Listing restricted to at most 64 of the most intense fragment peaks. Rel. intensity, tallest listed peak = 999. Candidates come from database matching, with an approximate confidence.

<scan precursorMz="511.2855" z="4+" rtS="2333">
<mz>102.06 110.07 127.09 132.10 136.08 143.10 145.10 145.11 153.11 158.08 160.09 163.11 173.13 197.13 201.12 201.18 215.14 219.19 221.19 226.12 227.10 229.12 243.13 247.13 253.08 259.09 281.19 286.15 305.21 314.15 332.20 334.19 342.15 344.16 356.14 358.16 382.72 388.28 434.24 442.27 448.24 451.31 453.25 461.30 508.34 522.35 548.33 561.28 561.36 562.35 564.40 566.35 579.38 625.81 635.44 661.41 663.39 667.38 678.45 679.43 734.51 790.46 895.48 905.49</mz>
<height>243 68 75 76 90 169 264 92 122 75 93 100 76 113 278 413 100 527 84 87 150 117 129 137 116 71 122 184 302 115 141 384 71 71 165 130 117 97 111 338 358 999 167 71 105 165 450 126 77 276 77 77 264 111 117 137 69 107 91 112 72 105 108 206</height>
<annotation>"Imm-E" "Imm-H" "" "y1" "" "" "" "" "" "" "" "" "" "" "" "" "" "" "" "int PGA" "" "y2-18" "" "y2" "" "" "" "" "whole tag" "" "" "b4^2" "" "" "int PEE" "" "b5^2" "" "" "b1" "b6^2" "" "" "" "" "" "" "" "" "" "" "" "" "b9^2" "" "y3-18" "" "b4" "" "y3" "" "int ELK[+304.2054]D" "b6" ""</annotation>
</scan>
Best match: [+304.2054]-HPGAPMPEELK[+304.2054]DI 0.99
Mods: an iTRAQ 8-plex tag on the N-terminus and an iTRAQ 8-plex tag on K11; Chemical formula: C77[13C]14H148N22[15N]2O26S; Monoisotopic mass: 2041.1128 Da; Bond coverage: 8 of 12; Protein: Zinc finger protein (C7M84_007228, A0A423TCV7); Order taken from the database: P2-A4, P7-E9

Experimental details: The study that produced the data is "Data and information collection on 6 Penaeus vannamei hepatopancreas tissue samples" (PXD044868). Taxonomy: Penaeus vannamei. Recorded for this sample: material: hepatopancreas; treatment: white spot syndrome virus infection; time: 12 h post infection. Protease: trypsin. Run on Q Exactive HF.